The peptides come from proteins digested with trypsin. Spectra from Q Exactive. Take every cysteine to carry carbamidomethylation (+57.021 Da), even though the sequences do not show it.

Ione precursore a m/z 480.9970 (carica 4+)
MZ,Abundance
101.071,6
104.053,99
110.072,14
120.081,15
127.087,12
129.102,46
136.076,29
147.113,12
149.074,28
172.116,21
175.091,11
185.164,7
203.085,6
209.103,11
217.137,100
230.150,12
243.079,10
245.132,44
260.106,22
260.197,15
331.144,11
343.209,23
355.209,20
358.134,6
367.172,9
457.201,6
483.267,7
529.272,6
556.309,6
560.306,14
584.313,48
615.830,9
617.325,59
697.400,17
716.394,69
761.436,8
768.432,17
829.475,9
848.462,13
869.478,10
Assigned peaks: 147.113 (y1), 355.209 (y3), 483.267 (y4), 584.313 (y5), 697.400 (y6), 768.432 (y7), 869.478 (y8), 615.830 (y11^2), 260.106 (b2), 331.144 (b3), 129.102 (y1-H2O), 243.079 (b2-NH3), 367.172 (int. TQH), 101.071 (imm Q), 104.053 (imm M), 110.072 (imm H), 136.076 (imm Y)
ID: MQAMTKPTYTAITQHAK
Posterior probability: 99%
Modified residues: none
Chemical formula: C83H137N23O25S2
Monoisotopic mass: 1919.9597 Da
Mass error: -0.4 ppm
Intensity explained: 44%
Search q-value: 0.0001
Likely co-fragmented peptide: MLVGGAGDIK, charge 2, m/z 480.76; its peaks: 245.132 (b2), 260.197 (y2), 560.306 (y6), 617.325 (y7), 716.394 (y8), 829.475 (y9)